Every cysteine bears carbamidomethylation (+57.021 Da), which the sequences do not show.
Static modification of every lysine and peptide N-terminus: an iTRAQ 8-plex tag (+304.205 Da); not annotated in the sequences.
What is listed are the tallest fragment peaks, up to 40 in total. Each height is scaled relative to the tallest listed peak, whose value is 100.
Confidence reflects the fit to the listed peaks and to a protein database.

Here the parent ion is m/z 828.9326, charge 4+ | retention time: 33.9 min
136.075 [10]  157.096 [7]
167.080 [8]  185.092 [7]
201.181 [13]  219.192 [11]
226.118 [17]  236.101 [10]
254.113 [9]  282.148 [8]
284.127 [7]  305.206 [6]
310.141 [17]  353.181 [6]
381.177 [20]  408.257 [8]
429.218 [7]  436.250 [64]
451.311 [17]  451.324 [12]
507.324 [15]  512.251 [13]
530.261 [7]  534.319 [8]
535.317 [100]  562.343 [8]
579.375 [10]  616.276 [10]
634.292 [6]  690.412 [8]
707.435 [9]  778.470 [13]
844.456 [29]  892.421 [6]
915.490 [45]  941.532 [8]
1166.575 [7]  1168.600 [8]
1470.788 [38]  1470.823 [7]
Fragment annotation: b2+ at 535.317; b1+ at 436.250; b6+ at 915.490; y10+ at 1470.788; b5+ at 844.456; int PPDA at 381.177; int PPD at 310.141; int PQ at 226.118; a2+ at 507.324; y4+ at 778.470; y2+ at 579.375; imm(Y) at 136.075; y3+ at 707.435; a1+ at 408.257; b9-H2O+ at 1168.600; int PS-H2O at 167.080; y2-NH3+ at 562.343; y3-NH3+ at 690.412; y5+ at 941.532; int PS-CO at 157.096; int PPSFT at 530.261; int PS at 185.092
Match: MVPPDAPSSVSTGSPQPPSFTYAQQK - 90%
PTMs: only the fixed ones
Mass error: +1.7 ppm
Explained intensity: 74%
Cleavages seen: 9 of 25
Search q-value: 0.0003
Neutral mass: 3311.701 Da
Residues whose order the peaks leave open: P3-D5, P7-Q16, P17-T21, Q25-K26

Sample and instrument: The sample material stems from Mus musculus. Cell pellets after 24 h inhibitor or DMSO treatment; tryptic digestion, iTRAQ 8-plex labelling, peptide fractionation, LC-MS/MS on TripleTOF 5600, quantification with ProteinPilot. Experimental condition: material: cultured fibroblast cells; time: 24 h treatment; medium: DMEM with 10% fetal bovine serum; mixed in run: normal NIH-3T3 and Ras-transformed NIH-3T3 cells treated with vehicle (DMSO), geldanamycin, PU-H71 or pochoxime A. Protein digestion was performed with trypsin. The instrument was TripleTOF 5600.